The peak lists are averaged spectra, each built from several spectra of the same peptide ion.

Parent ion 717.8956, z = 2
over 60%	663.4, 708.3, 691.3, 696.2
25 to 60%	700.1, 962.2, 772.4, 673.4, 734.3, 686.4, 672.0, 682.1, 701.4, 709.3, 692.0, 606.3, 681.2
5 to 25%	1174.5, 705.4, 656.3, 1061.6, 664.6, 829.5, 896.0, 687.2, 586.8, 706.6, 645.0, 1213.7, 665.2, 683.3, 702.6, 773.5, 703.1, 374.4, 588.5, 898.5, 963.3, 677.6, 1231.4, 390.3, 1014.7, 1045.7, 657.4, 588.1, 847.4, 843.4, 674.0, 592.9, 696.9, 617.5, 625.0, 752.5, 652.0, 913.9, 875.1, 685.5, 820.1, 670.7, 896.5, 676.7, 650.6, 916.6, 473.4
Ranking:
#1 LFLVDLAGSESVGK, 99%
PTMs: none | Theoretical neutral mass: 1433.7766 Da | Matched intensity: 32% | Bonds covered: 8 of 13 | Residues the ladder does not order: L1-F2, V4-D5, S11-K14
Fragment assignments: 390.3 = y4 | 606.3 = y6 | 663.4 = y7 | 664.6 = y7 iso1 | 673.4 = a6 | 701.4 = b6 | 702.6 = b6 iso1 | 734.3 = y8 | 772.4 = b7 | 773.5 = b7 iso1 | 829.5 = b8 | 847.4 = y9 | 898.5 = b9-18 | 916.6 = b9 | 1061.6 = y11 | 1174.5 = y12 | 1213.7 = b12-18

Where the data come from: Taxon: Schizosaccharomyces pombe. MS2 fragmentation method: CID. The fragment scans are low resolution (about ±0.5 m/z).